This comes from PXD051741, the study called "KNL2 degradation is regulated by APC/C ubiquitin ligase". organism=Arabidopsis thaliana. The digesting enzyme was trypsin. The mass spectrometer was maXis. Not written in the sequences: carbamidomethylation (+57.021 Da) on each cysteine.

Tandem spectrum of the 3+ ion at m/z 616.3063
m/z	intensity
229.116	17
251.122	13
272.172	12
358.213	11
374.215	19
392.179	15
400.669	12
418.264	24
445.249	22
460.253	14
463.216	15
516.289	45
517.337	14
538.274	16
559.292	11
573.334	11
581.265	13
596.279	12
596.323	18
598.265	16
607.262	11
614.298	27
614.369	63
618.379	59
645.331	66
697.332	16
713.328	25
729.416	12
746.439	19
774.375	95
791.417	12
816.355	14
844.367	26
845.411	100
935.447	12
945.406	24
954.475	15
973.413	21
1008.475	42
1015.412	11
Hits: {"SMLHEVM[Oxidation]EQQTVSIAK": "confident, 98%"}
Modifications: oxidation on M7
Elemental formula: C77H131N21O27S2
Monoisotopic mass: 1845.8965 Da
Explained intensity: 21%
Bond coverage: 8 of 15
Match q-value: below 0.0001
Measured neutral mass: 1845.897 Da
Fragment assignments: 418.264 y4 | 517.337 y5 | 618.379 y6 | 746.439 y7 | 598.265 b5 | 697.332 b6 | 844.367 b7 | 973.413 b8 | 729.416 y7-NH3